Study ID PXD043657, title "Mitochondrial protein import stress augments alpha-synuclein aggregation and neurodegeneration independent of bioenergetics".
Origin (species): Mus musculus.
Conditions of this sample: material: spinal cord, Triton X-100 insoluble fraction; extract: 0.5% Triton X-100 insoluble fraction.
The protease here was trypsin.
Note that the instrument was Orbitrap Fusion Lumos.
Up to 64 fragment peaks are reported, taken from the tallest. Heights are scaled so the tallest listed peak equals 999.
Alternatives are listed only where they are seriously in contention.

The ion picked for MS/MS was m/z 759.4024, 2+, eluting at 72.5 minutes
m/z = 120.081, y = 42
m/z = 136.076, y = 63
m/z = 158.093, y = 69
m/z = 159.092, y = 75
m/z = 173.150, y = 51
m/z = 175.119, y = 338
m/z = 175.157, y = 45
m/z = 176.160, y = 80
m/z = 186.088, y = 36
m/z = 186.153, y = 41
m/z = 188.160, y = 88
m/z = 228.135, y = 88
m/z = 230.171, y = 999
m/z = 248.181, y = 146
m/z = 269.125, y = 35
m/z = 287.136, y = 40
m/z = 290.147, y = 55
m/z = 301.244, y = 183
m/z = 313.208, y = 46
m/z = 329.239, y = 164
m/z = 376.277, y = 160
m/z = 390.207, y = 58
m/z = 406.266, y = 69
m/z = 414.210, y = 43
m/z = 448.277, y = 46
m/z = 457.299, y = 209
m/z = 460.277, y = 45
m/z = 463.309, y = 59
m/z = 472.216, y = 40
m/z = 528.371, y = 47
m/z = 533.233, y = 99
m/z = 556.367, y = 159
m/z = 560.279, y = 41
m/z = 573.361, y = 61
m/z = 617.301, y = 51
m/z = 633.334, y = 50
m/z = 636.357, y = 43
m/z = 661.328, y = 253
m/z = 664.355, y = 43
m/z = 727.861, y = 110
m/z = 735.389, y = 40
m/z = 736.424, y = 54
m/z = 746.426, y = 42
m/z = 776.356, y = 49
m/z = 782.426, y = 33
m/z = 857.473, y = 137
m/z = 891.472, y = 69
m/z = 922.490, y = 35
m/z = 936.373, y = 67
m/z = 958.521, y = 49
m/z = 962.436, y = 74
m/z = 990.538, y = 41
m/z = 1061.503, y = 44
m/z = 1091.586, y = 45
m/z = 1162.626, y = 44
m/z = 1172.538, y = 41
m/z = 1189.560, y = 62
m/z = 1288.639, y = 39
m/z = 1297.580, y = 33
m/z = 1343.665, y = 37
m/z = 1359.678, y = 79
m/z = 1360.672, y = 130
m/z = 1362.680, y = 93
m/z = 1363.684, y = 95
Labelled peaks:
175.119,y1 +R
560.279,y5
661.328,y6 +T
776.356,y7 +D
962.436,y8 +W
1061.503,y9 +V
1189.560,y10 +Q
329.239,b1 +[TMT6plex]-V
457.299,b2 +Q
556.367,b3 +V
857.473,b5 +WD
958.521,b6 +T
158.093,y1-17
287.136,y2-17
414.210,y3-18
472.216,y4-17
1172.538,y10-17
301.244,a1
528.371,a3
159.092,imm W
230.171,cleaved tag
Proposed peptide: [TMT6plex]-VQVWDTAGQER (confidence 0.99)
Elemental formula: C63[13C]4H105N18[15N]O21
Precursor error: +4.3 ppm
Explained intensity: 54%
Bond coverage: 7 of 10
Protein match: Ras-related protein Rab-33A (Rab33a, P97950)
Observed mass: 1516.790 Da